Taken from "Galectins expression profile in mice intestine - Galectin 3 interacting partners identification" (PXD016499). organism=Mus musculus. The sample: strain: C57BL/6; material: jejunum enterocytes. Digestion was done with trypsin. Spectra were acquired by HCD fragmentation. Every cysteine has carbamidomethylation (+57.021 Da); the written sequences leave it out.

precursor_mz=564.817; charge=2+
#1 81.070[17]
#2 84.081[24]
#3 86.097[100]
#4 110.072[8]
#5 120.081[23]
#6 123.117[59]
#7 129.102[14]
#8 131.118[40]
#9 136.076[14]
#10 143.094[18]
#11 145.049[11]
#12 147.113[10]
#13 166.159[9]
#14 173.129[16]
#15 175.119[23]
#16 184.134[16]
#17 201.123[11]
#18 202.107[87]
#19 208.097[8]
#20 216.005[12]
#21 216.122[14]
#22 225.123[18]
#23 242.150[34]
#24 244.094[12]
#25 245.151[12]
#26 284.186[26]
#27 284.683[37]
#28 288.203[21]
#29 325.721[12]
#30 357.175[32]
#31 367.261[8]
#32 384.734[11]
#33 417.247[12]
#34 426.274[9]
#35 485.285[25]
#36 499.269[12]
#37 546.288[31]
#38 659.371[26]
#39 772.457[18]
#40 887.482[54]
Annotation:
175.12 → y1 +R
288.20 → y2 +I
417.25 → y3 +E
546.29 → y4 +E
659.37 → y5 +I
772.46 → y6 +L
887.48 → y7 +D
242.15 → b2 +LQ
357.18 → b3 +D
499.27 → y8-H2O(2+)
225.12 → b2-NH3
244.09 → int QD
86.10 → imm(L/I)
Best match: LQDLIEEIR (prob. 0.99)
Modified residues: none
Elemental formula: C49H85N13O17
Source protein: AP-1 complex subunit gamma-like 2 (Ap1g2, O88512)
Residues: 8-16